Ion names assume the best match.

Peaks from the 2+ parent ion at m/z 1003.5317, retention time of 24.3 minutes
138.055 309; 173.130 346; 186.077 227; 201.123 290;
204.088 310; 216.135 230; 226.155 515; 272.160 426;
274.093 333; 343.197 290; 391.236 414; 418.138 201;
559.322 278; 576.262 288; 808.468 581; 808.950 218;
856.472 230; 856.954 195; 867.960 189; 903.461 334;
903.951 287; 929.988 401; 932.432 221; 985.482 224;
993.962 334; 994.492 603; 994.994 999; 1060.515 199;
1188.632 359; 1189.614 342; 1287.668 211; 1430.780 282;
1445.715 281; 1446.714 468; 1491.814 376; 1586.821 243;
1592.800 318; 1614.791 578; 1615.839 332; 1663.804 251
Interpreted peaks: 994.994 precursor-NH3++, 994.492 precursor-H2O++, 808.468 b16++, 272.160 b3, 929.988 b18++, 1491.814 y13, 1188.632 y10, 173.130 a2, 1189.614 b12, 903.461 y17++, 1592.800 y14, 201.123 b2, 343.197 b4, 576.262 y5, 903.951 y17++ M+1, 1430.780 b14, 1663.804 y15, 856.472 b17-H2O++, 932.432 y8, 1287.668 y11, 1060.515 y9, 856.954 b17-NH3++, 867.960 y16++
Peptide call: SIAAATGFVKKDQLGKNEE - almost certain, 99%
Molecular formula: C87H144N24O30 | Bonds covered: 13 of 18

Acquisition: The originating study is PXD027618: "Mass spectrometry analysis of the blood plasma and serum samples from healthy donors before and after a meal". Organism: Homo sapiens. Sample conditions: material: blood serum; clinical group: healthy; extract: endogenous peptides (below 10 kDa ultrafiltrate, C18 desalted). The analysis was done without digesting the sample with a protease. Recorded on Q Exactive HF.